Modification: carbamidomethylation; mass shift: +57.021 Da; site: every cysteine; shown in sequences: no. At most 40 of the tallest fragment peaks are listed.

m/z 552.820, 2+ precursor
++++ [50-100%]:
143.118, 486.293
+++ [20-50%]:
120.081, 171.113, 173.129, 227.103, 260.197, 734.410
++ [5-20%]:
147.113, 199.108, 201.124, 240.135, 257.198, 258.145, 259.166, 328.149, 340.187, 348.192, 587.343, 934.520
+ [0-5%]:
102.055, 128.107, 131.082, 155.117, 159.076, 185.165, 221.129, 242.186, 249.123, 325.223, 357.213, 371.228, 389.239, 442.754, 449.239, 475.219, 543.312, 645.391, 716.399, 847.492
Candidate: AVSIFTPEIK
Estimated confidence: confident, 99%
Explained intensity: 92%; Cleavages seen: 8 of 9; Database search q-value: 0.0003; Measured neutral mass: 1103.625 Da
Peak assignments: 147.113 -> y1, 260.197 -> y2, 389.239 -> y3, 486.293 -> y4, 587.343 -> y5, 734.410 -> y6, 847.492 -> y7, 934.520 -> y8, 171.113 -> b2, 258.145 -> b3, 371.228 -> b4, 716.399 -> b7, 242.186 -> y2-H2O, 240.135 -> b3-H2O, 143.118 -> a2, 173.129 -> internal SI-CO, 199.108 -> internal TP, 201.124 -> internal SI, 221.129 -> internal FT-CO, 227.103 -> internal PE, 249.123 -> internal FT, 328.149 -> internal TPE, 340.187 -> internal PEI, 348.192 -> internal SIF, 449.239 -> internal SIFT, 475.219 -> internal FTPE, 102.055 -> Imm-E, 120.081 -> Imm-F

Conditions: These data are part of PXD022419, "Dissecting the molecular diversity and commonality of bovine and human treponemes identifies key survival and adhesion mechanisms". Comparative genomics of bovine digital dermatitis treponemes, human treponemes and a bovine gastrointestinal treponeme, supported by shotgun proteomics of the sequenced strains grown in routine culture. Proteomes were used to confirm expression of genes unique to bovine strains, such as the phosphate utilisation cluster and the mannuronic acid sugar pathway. Sample conditions: material: cell pellet. Enzymatic digestion was performed using trypsin. What were the spectra measured on? Q Exactive.